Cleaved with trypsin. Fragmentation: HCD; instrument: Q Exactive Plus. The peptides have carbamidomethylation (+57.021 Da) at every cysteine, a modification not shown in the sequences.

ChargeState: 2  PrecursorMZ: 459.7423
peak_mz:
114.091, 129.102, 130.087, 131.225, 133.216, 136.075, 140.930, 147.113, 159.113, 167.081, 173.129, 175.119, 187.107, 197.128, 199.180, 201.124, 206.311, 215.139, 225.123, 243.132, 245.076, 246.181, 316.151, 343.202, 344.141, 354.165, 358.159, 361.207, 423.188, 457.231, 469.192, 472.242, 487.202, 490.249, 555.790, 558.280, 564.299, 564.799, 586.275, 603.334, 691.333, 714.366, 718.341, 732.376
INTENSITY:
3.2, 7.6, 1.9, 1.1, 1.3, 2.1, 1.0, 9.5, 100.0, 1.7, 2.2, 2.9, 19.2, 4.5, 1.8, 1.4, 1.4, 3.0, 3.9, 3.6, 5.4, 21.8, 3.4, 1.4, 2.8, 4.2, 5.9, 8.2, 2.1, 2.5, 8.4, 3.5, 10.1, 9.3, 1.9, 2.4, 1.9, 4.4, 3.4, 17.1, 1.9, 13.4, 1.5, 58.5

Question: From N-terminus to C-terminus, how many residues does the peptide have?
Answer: It contains 8 residues.

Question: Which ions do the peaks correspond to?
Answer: 147.11 -> y1, 246.18 -> y2, 361.21 -> y3, 490.25 -> y4, 603.33 -> y5, 732.38 -> y6, 187.11 -> b2, 316.15 -> b3, 558.28 -> b5, 129.10 -> y1-18, 130.09 -> y1-17, 472.24 -> y4-18, 714.37 -> y6-18, 159.11 -> a2, 215.14 -> internal-EL-28, 225.12 -> internal-EL-18, 243.13 -> internal-EL, 245.08 -> internal-ED, 358.16 -> internal-LED, 457.23 -> internal-LEDV, 487.20 -> internal-ELED

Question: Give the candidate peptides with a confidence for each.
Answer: SVELEDVK
Assignment confidence: confident
Lower-ranked matches: n/a

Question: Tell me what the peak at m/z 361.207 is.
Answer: m/z 361.207 is due to y3, that is, the last 3 residues (DVK), charge 1+.